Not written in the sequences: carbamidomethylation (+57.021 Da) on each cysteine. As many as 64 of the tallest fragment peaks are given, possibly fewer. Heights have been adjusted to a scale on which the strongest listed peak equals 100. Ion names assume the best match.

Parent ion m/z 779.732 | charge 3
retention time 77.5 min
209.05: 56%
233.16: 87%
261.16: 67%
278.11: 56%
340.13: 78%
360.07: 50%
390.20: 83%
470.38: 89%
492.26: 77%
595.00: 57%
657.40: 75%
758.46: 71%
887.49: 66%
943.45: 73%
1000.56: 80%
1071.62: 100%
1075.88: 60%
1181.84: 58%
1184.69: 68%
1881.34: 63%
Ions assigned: 657.40 (y5), 758.46 (y6 +T), 887.49 (y7 +E), 1000.56 (y8 +I), 1071.62 (y9 +A), 1184.69 (y10 +I), 340.13 (b3-NH3)
Peptide matches:
* QNNYAVYNDAIAIETPVKWK - fairly confident
PTMs: none | Molecular formula: C107H161N27O32 | Calculated mass: 2336.1801 Da | Matched intensity: 38% | Cleavages seen: 6 of 19 | Protein match: Putative Nitrite oxidoreductase, cytochrome c containing membrane subunit (NITMOv2_3640, A0A0K2GHE3) | Protein positions: 412-431 | Protein's organism: Nitrospira moscoviensis | Observed mass: 2336.174 Da | Order taken from the database: Q1-A10, P16-K20

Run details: The sample was prepared from Nitrospira moscoviensis. The sample: run type: fraction series; strain: M-1; genome: NZ_CP011801.1; material: cells; medium: NOB mineral salts medium with nitrite; setting: membrane bioreactor, steady state; extract: soluble protein fraction, high pH reversed-phase fractionated; fraction: high pH fraction 5. Enzyme used for proteolysis: trypsin. MS used: Q Exactive.